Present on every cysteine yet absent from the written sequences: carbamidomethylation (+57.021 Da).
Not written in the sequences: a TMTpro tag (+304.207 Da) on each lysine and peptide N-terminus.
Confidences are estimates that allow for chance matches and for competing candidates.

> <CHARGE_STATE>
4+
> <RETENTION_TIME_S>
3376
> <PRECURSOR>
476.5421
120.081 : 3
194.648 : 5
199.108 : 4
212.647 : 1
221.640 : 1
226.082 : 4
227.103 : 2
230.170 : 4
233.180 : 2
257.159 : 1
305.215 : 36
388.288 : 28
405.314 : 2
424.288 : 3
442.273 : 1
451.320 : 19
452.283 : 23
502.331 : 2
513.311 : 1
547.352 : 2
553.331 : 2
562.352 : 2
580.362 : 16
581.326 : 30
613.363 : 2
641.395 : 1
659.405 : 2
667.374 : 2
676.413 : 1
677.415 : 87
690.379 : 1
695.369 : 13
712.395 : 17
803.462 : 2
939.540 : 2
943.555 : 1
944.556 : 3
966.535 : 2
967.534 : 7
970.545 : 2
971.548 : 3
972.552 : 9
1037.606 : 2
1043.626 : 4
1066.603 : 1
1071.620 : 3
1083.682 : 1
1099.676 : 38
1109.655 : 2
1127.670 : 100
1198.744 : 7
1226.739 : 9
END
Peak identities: 451.320 y1 +K; 580.362 y2 +E; 677.415 y3 +P; 452.283 b1 +F; 581.326 b2 +E; 695.369 b3 +N; 1127.670 b4 +K; 1226.739 b5 +V; 562.352 y2-H2O; 659.405 y3-H2O; 1109.655 b4-H2O; 424.288 a1; 553.331 a2; 667.374 a3; 1099.676 a4; 1198.744 a5; 199.108 int PE-CO; 227.103 int PE; 547.352 int NK; 120.081 immonium F; 305.215 whole tag
Proposed peptides:
* FENKVPEK 99%
Molecular formula: C69[13C]21H146N14[15N]6O23
Theoretical neutral mass: 1902.1396 Da
Precursor mass error: -0.2 ppm
Cleavages seen: 7 of 7
Peptide ends: one end was not made by the enzyme
Order not shown by the fragments: none

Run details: Source organism: Rattus norvegicus. Conditions of this sample: material: hippocampus; time: young adult (8 weeks old at start); tmt mix: ethanol gavage and water gavage rats; fraction: 9. The proteins had been digested by trypsin. Instrument = Q Exactive HF.